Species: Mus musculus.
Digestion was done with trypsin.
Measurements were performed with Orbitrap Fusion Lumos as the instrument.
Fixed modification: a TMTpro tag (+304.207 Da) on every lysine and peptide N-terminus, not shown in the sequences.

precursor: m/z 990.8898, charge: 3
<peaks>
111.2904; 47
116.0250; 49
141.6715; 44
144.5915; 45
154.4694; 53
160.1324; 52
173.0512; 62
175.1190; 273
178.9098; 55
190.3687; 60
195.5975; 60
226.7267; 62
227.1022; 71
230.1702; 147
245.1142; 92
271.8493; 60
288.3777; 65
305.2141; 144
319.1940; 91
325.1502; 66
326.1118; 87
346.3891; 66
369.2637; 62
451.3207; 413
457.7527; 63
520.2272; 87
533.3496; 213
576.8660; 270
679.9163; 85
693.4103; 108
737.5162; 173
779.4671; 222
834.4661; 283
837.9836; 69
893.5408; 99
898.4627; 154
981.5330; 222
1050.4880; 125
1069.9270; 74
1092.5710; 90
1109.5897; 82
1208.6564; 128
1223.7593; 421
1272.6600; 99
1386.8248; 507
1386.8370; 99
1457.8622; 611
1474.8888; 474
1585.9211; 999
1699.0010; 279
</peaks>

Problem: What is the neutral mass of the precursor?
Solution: Take the m/z, subtract 1.00728, multiply what remains by 3, and you get 2969.648 Da.

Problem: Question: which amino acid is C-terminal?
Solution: It is lysine (K).

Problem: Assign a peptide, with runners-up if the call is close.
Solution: KVTQSAYAQIVQFGM(ox)NEK
Estimated probability: 0.99

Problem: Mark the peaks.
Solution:
- 451.3207: y_1
- 898.4627: y_5
- 1272.6600: y_8
- 737.5162: b_1
- 369.2637: b_1(2+)
- 533.3496: b_4(2+)
- 576.8660: b_5(2+)
- 1223.7593: b_6
- 1386.8248: b_7
- 1457.8622: b_8
- 1585.9211: b_9
- 1699.0010: b_10
- 834.4661: y_5-CH4SO
- 981.5330: y_6-CH4SO
- 1109.5897: y_7-CH4SO
- 1208.6564: y_8-CH4SO
- 305.2141: intact tag